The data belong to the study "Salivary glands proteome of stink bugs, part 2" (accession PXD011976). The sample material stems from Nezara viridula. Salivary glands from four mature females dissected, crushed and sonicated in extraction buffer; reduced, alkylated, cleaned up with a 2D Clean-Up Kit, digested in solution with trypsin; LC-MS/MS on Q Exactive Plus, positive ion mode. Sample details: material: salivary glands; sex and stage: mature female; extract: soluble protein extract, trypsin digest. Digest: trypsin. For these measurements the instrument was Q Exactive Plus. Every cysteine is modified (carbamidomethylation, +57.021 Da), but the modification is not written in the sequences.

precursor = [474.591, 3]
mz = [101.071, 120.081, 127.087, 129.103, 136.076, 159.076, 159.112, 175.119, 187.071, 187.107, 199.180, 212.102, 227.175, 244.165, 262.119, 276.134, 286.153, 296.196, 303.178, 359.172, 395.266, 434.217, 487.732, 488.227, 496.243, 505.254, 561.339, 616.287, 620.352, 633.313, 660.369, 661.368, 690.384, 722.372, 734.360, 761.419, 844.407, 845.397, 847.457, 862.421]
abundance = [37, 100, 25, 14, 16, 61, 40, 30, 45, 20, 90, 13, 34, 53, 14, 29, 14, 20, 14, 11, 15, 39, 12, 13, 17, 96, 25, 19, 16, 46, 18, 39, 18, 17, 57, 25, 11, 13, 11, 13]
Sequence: ILSVFQTQAMQR, 0.99
Molecular formula: C62H104N18O18S
Monoisotopic mass: 1420.7497 Da
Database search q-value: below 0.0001
From protein: K Homology domain-containing protein (NEZAVI_LOCUS5212, A0A9P0H3T1)
Taxon: Nezara viridula
Neutral mass: 1420.751 Da
Stretches of unproven order: S3-F5
Annotation: Q immonium (101.071), F immonium (120.081), int. SV-28 (159.112), y1 (175.119), int. SV (187.107), a2 (199.180), b2 (227.175), int. FQ (276.134), y2-17 (286.153), b3-18 (296.196), y2 (303.178), y6-17^2 (359.172), b4-18 (395.266), y3 (434.217), y4-17 (488.227), y8-18^2 (496.243), y4 (505.254), y5-17 (616.287), y5 (633.313), y6 (734.360), y7-18 (844.407), y7-17 (845.397), y7 (862.421)